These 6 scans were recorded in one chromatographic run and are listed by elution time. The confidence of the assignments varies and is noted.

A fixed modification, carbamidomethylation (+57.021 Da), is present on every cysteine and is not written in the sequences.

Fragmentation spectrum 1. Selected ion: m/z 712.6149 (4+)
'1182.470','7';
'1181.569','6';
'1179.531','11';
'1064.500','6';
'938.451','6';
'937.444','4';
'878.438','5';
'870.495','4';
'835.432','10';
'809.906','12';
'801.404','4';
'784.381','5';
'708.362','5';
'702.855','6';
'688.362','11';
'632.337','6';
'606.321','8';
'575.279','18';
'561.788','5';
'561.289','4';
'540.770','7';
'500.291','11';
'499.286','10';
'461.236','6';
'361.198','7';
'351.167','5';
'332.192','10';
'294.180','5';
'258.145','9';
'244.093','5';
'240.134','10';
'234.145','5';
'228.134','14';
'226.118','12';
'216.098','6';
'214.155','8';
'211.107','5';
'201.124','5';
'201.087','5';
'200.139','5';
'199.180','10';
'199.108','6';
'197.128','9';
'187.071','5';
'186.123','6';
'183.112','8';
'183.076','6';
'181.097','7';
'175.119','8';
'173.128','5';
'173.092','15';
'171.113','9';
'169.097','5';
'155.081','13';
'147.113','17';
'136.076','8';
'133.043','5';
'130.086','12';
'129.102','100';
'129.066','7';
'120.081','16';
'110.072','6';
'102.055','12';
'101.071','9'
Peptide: EASDKEKAKELPTLKDNDFINEGQK
Chance of being right: 90%
Annotation:
- imm(Q), 101.071
- a1, 102.055
- imm(F), 120.081
- y1-H2O, 129.102
- y1-NH3, 130.086
- y1, 147.113
- a2, 173.092
- b2-H2O, 183.076
- b2, 201.087
- y2-NH3, 258.145
- y3, 332.192
- y4, 461.236
- y5, 575.279
- b11-H2O^2+, 606.321
- y6, 688.362
- parent-NH3^4+, 708.362
- y14^2+, 809.906
- y7, 835.432
- y9, 1064.500
- y10, 1179.531

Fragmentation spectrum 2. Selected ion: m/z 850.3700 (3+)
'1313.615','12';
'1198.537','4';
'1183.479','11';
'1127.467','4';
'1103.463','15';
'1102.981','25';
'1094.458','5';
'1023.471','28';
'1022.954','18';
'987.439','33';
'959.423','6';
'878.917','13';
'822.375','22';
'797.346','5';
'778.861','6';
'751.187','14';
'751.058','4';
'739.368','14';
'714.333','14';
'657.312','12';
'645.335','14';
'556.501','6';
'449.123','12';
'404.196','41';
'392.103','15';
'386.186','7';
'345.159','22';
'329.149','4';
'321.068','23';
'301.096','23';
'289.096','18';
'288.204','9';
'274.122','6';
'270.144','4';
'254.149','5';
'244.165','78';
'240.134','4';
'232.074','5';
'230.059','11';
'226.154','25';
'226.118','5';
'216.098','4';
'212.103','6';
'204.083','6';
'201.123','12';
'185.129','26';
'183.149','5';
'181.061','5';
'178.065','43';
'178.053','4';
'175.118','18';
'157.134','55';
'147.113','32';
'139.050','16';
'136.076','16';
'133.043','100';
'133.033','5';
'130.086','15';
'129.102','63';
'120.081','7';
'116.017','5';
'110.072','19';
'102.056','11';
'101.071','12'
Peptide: ALCCAGCLSENPRNGEDQICPK
Chance of being right: 99%
Annotation:
- imm(Q), 101.071
- imm(E), 102.056
- y1-H2O, 129.102
- y1-NH3, 130.086
- imm(C(cam)), 133.043
- y1, 147.113
- a2, 157.134
- b2, 185.129
- LS internal, 201.123
- NP internal, 212.103
- y2-H2O, 226.154
- CA internal, 232.074
- y2, 244.165
- LC internal, 274.122
- CAG internal, 289.096
- CC internal, 321.068
- b3, 345.159
- y3-H2O, 386.186
- CCA internal, 392.103
- y3, 404.196
- CCAG internal, 449.123
- y5, 645.335
- y11^2+, 657.312
- y12^2+, 714.333
- y13^2+, 778.861
- y14^2+, 822.375
- y15^2+, 878.917
- y17^2+, 987.439
- y18^2+, 1022.954
- y19-NH3^2+, 1094.458
- y19^2+, 1102.981
- y11, 1313.615

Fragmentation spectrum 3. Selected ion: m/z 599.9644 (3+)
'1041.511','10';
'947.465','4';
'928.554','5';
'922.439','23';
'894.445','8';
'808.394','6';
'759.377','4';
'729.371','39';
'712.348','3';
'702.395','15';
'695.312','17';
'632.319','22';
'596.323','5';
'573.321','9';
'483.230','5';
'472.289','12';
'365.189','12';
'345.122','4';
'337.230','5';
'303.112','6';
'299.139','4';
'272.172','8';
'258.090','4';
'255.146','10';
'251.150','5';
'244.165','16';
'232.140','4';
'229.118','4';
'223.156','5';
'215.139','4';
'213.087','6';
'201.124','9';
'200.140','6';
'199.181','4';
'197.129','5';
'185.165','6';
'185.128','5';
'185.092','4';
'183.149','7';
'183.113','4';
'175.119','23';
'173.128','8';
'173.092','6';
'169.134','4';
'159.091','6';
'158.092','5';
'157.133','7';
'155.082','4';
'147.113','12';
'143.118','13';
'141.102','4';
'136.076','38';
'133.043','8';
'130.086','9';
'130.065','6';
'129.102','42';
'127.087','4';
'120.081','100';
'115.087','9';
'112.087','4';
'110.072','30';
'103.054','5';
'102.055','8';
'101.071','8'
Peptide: YYRPDLNFPCSLPR
Chance of being right: 99%
Annotation:
- imm(R-NH3), 112.087
- imm(F), 120.081
- imm(C(cam)), 133.043
- imm(Y), 136.076
- y1-NH3, 158.092
- SL-CO internal, 173.128
- y1, 175.119
- SL-H2O internal, 183.113
- PD-CO internal, 185.092
- SL internal, 201.124
- PD internal, 213.087
- DL internal, 229.118
- y2-NH3, 255.146
- PC internal, 258.090
- y2, 272.172
- a2, 299.139
- PCS internal, 345.122
- y6^2+, 365.189
- y4, 472.289
- b3, 483.230
- y5, 632.319
- b5, 695.312
- y6-NH3, 712.348
- y6, 729.371
- b6, 808.394
- a7, 894.445
- b7, 922.439

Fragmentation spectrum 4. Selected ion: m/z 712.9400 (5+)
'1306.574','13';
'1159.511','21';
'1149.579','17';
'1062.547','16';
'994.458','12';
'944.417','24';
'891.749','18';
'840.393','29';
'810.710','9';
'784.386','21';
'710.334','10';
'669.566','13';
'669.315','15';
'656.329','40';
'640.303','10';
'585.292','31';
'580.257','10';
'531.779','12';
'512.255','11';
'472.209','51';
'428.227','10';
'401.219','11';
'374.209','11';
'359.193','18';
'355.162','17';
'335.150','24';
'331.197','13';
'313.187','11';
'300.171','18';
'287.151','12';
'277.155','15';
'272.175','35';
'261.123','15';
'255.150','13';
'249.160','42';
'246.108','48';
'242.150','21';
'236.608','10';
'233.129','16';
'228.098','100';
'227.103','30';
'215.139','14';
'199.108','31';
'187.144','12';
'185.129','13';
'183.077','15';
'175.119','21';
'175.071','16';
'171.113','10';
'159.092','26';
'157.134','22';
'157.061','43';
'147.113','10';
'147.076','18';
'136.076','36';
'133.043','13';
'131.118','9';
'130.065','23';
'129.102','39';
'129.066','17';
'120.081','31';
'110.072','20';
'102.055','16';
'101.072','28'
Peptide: SSALQWLTPEQ[Deamidated]TSGKEHPYLFSQCQAIHCR
Chance of being right: 40%
Close rivals: SSALQ[Deamidated]WLTPEQTSGKEHPYLFSQCQAIHCR (30%); SSALQWLTPEQTSGKEHPYLFSQCQAIHCR at M+1 (15%)
Annotation under the best match:
- imm(Q), 101.072
- imm(E), 102.055
- imm(H), 110.072
- imm(F), 120.081
- imm(C(cam)), 133.043
- imm(Y), 136.076
- a2, 147.076
- b2-H2O, 157.061
- AL-CO internal, 157.134
- imm(W), 159.092
- TP-CO internal, 171.113
- b2, 175.071
- y1, 175.119
- AL internal, 185.129
- LT-CO internal, 187.144
- TP internal, 199.108
- LT internal, 215.139
- PE internal, 227.103
- b3-H2O, 228.098
- PY-CO internal, 233.129
- y3^2+, 236.608
- LQ internal, 242.150
- b3, 246.108
- YL-CO internal, 249.160
- PY internal, 261.123
- WL-CO internal, 272.175
- YL internal, 277.155
- WL internal, 300.171
- ALQ internal, 313.187
- a4, 331.197
- y2, 335.150
- b4, 359.193
- PYL internal, 374.209
- WLT internal, 401.219
- LQW internal, 428.227
- y3, 472.209
- y9^2+, 580.257
- y4, 585.292
- y5, 656.329
- y11^2+, 710.334
- y6, 784.386
- y13^2+, 840.393
- y7, 944.417
- y9, 1159.511
- y10, 1306.574

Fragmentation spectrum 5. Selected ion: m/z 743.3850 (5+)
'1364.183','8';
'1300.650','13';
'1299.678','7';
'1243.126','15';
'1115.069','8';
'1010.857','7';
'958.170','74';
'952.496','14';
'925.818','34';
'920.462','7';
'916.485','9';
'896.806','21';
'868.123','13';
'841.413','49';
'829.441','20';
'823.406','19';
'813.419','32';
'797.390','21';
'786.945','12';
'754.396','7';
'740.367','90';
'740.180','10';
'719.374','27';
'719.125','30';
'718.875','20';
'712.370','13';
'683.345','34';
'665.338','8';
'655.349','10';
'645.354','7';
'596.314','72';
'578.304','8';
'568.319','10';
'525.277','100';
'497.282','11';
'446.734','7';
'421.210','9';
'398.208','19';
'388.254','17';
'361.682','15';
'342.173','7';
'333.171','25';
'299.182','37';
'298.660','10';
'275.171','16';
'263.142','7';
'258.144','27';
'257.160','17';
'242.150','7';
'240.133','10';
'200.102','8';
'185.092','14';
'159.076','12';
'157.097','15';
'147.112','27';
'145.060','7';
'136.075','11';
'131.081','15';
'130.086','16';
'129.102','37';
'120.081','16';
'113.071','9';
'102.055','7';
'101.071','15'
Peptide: RAAPEASGTPSSDAVSRLEEEMRKLQATVQELQK
Chance of being right: 90%
Annotation:
- imm(Q), 101.071
- imm(E), 102.055
- y1-H2O, 129.102
- y1-NH3, 130.086
- AS-CO internal, 131.081
- SG internal, 145.060
- y1, 147.112
- PS-CO internal, 157.097
- AS internal, 159.076
- PS internal, 185.092
- QA internal, 200.102
- AAP internal, 240.133
- LQ internal, 242.150
- y2-H2O, 257.160
- y2-NH3, 258.144
- b5^2+, 263.142
- y2, 275.171
- b6^2+, 298.660
- b3, 299.182
- b7-H2O^2+, 333.171
- b7^2+, 342.173
- b8-H2O^2+, 361.682
- y3, 388.254
- b9^2+, 421.210
- a5, 497.282
- b5, 525.277
- a6, 568.319
- b6-H2O, 578.304
- b6, 596.314
- y5, 645.354
- a7, 655.349
- b7-H2O, 665.338
- b7, 683.345
- a8, 712.370
- b8, 740.367
- y13^2+, 786.945
- a9, 813.419
- b9-H2O, 823.406
- y21^3+, 829.441
- b9, 841.413
- y23^3+, 896.806
- b10-H2O, 920.462
- y24^3+, 925.818
- y25^3+, 958.170
- y27^3+, 1010.857

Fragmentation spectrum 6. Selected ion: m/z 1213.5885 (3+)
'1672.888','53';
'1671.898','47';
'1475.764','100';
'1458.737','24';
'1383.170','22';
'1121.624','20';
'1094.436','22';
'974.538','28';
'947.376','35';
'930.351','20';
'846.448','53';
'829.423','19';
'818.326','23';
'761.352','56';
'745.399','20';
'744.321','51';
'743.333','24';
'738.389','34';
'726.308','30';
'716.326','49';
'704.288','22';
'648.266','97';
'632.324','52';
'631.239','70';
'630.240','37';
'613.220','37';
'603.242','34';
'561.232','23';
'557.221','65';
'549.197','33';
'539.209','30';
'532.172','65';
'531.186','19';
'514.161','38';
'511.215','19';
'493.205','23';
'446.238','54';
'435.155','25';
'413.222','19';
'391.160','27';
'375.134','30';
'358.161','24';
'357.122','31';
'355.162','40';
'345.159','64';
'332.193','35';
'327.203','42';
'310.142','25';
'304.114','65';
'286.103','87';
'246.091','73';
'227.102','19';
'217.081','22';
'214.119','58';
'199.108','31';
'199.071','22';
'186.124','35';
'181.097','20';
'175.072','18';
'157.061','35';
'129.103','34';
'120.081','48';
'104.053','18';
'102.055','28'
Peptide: SSEMNVLIPTEGGDFNEFPVPEQFKTLWNGQK
Chance of being right: 99%
Annotation:
- imm(E), 102.055
- imm(M), 104.053
- imm(F), 120.081
- y1-H2O, 129.103
- b2-H2O, 157.061
- b2, 175.072
- PT-H2O internal, 181.097
- NV-CO internal, 186.124
- SE-H2O internal, 199.071
- PT internal, 199.108
- NV internal, 214.119
- SE internal, 217.081
- PE internal, 227.102
- MN internal, 246.091
- b3-H2O, 286.103
- b3, 304.114
- NVL internal, 327.203
- y3, 332.193
- MNV internal, 345.159
- PEQ internal, 355.162
- EMN-H2O internal, 357.122
- EMN internal, 375.134
- FNE internal, 391.160
- b4, 435.155
- y4, 446.238
- b5-H2O, 531.186
- b5-NH3, 532.172
- b5, 549.197
- PTEGGD internal, 557.221
- b6-NH3, 631.239
- b6, 648.266
- y12^2+, 738.389
- b7-H2O, 743.333
- b7-NH3, 744.321
- y6, 745.399
- b7, 761.352
- y7-NH3, 829.423
- y7, 846.448
- y8, 974.538
- y9, 1121.624
- y24^2+, 1383.170
- y12-NH3, 1458.737
- y12, 1475.764
- y14, 1671.898
- y14 13C, 1672.888

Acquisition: Species of origin: Homo sapiens. Sample conditions: material: peripheral blood mononuclear cells; treatment: inflammatory stimulation; extract: cytoplasmic protein fraction; method: Q Exactive, shotgun LC-MS/MS. The digest was prepared with trypsin. Fragmentation technique: HCD.